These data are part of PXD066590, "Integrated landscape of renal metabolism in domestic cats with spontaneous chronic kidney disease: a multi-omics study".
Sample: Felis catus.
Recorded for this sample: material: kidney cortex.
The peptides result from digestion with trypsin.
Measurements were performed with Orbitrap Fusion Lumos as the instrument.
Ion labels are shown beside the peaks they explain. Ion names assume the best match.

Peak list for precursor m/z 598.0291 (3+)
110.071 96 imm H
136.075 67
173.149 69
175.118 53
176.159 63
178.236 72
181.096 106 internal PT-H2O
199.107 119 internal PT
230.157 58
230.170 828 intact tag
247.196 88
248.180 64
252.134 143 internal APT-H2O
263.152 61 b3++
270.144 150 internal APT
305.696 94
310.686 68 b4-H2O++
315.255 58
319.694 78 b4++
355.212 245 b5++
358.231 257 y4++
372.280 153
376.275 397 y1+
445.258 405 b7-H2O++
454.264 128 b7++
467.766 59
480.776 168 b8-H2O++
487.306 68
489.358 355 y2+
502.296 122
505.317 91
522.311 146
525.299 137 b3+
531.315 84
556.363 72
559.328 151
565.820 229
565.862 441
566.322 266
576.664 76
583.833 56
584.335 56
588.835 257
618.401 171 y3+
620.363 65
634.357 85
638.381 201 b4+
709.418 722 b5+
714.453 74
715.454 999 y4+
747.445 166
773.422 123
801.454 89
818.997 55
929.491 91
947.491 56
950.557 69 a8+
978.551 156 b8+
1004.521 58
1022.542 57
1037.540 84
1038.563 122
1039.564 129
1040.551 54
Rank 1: [TMT6plex]-AHSLAPTAVPELK[TMT6plex] (0.99)
Calculated mass: 1791.0660 Da
Precursor error: -0.3 ppm
Matched intensity: 58%
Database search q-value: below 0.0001
Protein: Nicotinamide-nucleotide adenylyltransferase (NMNAT3, A0ABI7XRB7)
Stretches of unproven order: A1-S3, P6-T7